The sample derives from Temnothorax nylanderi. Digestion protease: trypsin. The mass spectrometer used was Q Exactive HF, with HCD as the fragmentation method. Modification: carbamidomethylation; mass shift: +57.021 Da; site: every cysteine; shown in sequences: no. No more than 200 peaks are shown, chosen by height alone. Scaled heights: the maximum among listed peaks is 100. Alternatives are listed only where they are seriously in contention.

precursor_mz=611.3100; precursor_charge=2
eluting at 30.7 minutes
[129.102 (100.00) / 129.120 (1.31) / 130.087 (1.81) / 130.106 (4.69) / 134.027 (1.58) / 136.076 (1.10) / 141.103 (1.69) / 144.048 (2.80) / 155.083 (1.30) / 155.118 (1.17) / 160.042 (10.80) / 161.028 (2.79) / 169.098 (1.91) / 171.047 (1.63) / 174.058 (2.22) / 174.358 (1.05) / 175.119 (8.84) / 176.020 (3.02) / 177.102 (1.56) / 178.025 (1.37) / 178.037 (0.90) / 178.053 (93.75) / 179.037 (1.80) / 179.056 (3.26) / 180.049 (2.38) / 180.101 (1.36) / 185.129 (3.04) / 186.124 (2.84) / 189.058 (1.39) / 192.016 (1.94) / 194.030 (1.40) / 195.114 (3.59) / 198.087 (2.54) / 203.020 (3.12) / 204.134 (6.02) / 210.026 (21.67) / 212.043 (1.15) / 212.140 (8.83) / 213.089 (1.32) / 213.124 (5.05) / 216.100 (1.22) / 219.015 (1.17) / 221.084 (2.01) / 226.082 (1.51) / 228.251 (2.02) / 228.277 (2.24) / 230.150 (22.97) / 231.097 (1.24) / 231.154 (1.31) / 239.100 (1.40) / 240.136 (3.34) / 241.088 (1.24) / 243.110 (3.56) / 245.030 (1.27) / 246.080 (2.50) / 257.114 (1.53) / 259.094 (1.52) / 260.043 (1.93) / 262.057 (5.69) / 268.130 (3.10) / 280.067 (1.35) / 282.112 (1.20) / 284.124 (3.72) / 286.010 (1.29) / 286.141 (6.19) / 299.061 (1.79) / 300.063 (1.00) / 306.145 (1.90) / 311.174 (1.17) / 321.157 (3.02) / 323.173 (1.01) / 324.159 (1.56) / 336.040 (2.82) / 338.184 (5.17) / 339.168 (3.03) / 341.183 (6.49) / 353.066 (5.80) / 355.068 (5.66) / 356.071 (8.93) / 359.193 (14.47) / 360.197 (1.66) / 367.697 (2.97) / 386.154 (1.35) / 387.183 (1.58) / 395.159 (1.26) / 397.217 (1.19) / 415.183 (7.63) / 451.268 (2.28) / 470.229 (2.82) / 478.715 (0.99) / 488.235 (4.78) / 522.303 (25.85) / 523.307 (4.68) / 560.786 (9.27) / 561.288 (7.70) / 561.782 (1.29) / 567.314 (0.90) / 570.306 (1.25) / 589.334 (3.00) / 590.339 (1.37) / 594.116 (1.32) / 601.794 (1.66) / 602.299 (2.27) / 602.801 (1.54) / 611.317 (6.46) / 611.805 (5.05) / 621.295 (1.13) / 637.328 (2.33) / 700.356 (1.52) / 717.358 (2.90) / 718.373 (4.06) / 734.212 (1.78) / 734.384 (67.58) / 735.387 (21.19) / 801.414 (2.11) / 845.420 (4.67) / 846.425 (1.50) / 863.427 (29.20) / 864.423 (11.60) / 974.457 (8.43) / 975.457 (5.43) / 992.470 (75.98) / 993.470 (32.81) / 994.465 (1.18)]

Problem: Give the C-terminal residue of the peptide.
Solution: R, arginine.

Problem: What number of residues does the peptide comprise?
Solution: Residues: 10.

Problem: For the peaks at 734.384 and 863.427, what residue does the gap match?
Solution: The gap is 129.043, which matches glutamate (E), residue mass 129.043.

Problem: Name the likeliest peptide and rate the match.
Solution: TKEEPDAIYR, probability 99%

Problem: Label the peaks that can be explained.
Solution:
- 136.076: imm. Y
- 175.119: y1
- 185.129: AI internal
- 212.140: b2-H2O
- 213.089: PD internal
- 213.124: b2-NH3
- 230.150: b2
- 231.097: EE-CO internal
- 231.154: b2 iso1
- 259.094: EE internal
- 284.124: PDA internal
- 321.157: y2-NH3
- 338.184: y2
- 341.183: b3-H2O
- 359.193: b3
- 360.197: b3 iso1
- 367.697: y6²⁺
- 451.268: y3
- 470.229: b4-H2O
- 488.235: b4
- 522.303: y4
- 523.307: y4 iso1
- 560.786: y9²⁺
- 561.288: y9²⁺ iso1
- 602.299: p-H2O²⁺
- 602.801: p-H2O²⁺ iso1
- 637.328: y5
- 717.358: y6-NH3
- 734.384: y6
- 735.387: y6 iso1
- 845.420: y7-H2O
- 846.425: y7-H2O iso1
- 863.427: y7
- 864.423: y7 iso1
- 974.457: y8-H2O
- 975.457: y8-H2O iso1
- 992.470: y8
- 993.470: y8 iso1
- 994.465: y8 iso2

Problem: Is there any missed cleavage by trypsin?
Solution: Yes: after K2 (1 in all).

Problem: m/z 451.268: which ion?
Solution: The peak at m/z 451.268 is assigned to y3, which represents the last 3 residues (IYR), charge 1+.

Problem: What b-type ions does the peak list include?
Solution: b2, b3 and b4.

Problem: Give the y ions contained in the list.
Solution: y1, y2, y3, y4, y5, y6, y7, y8 and y9.